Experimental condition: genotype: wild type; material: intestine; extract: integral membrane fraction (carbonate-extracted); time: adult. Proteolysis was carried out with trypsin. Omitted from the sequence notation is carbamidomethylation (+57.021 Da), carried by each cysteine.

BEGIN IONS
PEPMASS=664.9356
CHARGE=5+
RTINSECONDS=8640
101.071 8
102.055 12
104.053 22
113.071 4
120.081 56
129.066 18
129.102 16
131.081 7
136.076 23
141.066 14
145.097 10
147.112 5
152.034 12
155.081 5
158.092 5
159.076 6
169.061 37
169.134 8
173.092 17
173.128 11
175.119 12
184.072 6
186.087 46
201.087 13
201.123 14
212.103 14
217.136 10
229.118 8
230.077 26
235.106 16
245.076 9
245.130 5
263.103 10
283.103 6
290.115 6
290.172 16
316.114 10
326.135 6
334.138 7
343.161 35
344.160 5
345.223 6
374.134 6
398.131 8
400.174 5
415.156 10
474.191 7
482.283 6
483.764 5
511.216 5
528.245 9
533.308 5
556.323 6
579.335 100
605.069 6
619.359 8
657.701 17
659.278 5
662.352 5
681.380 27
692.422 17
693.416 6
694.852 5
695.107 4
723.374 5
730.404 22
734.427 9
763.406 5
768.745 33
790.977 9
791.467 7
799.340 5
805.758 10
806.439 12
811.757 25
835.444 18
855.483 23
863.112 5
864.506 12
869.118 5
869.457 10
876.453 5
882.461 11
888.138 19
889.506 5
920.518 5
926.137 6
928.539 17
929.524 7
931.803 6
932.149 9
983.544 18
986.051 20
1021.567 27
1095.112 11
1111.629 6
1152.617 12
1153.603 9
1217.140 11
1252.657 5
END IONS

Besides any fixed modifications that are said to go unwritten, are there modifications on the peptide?
The answer is no.

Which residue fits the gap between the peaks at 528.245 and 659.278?
The gap comes to 131.033. The residue that fits is methionine (M), residue mass 131.040.

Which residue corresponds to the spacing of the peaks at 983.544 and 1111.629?
Between the peaks lies a gap of 128.085, matching lysine (K), for which the residue mass is 128.095.

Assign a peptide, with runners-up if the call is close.
GQNDLMGTAEDFADQFLRVTKQYLPHVAR [99%]

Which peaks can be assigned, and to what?
101.071: Imm-Q
102.055: Imm-E
104.053: Imm-M
120.081: Imm-F
131.081: int. GT-CO
136.076: Imm-Y
141.066: int. GT-H2O
145.097: int. TA-CO
155.081: int. TA-H2O
158.092: a2
159.076: int. GT
169.061: b2-NH3
173.092: int. TA
173.128: int. VT-CO
175.119: y1
186.087: b2
201.087: int. AE
201.123: int. VT
217.136: int. LM-CO
229.118: int. DL
230.077: int. ND
235.106: int. DF-CO
245.076: int. ED
245.130: int. LM
263.103: int. DF
283.103: b3-NH3
290.115: int. MGT
290.172: y5^2
316.114: int. AED
334.138: int. DFA
343.161: int. NDL
345.223: y3
398.131: b4-NH3
415.156: b4
482.283: y4
483.764: y8-NH3^2
511.216: b5-NH3
528.245: b5
533.308: int. KQYL
556.323: y9^2
579.335: y5
619.359: y15^3
657.701: y16^3
659.278: b6
681.380: y17^3
692.422: y6
730.404: y18^3
734.427: y12^2
768.745: y19^3
790.977: y13^2
799.340: b8-H2O
811.757: y20^3
835.444: y21^3
855.483: y7
864.506: y14^2
869.118: y22^3
869.457: y22^3 isotope
888.138: y23^3
928.539: y15^2
931.803: y24^3
983.544: y8
986.051: y16^2
1021.567: y17^2
1095.112: y18^2
1111.629: y9
1152.617: y19^2
1217.140: y20^2
1252.657: y21^2

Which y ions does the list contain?
y1, y3, y4, y5, y6, y7, y8, y9, y12, y13, y14, y15, y16, y17, y18, y19, y20, y21, y22, y23 and y24.